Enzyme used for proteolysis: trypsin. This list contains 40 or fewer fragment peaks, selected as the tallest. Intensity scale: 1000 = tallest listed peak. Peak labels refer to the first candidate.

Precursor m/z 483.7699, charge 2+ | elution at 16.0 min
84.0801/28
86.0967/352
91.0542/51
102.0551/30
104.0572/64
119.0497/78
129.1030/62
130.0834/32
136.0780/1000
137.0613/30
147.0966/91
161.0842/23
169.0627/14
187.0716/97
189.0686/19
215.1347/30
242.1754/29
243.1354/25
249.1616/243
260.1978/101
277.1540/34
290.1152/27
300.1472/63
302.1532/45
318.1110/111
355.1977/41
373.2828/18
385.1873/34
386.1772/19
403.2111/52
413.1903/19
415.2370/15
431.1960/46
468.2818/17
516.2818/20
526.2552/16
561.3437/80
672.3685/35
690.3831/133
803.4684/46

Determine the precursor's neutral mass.
Multiplying (m/z − 1.00728) by 2 gives a neutral mass of 965.525 Da.

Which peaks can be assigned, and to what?
260.1978 (y(2)); 373.2828 (y(3)); 561.3437 (y(5)); 690.3831 (y(6)); 803.4684 (y(7)); 277.1540 (b(2)); 129.1030 (y(1)-H2O); 130.0834 (y(1)-NH3); 672.3685 (y(6)-H2O); 249.1616 (a(2)); 169.0627 (int EG-H2O); 187.0716 (int EG); 189.0686 (int GM); 215.1347 (int LE-CO); 243.1354 (int LE); 302.1532 (int GMI); 318.1110 (int EGM); 415.2370 (int GMIL); 431.1960 (int LEGM); 84.0801 (imm(K-NH3)); 86.0967 (imm(L/I)); 102.0551 (imm(E)); 136.0780 (imm(Y))

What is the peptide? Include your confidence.
* YLEGMILK | 99%

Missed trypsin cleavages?
None were missed.

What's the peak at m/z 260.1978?
The ion y(2) accounts for m/z 260.1978: the last 2 residues (LK), charge 1+.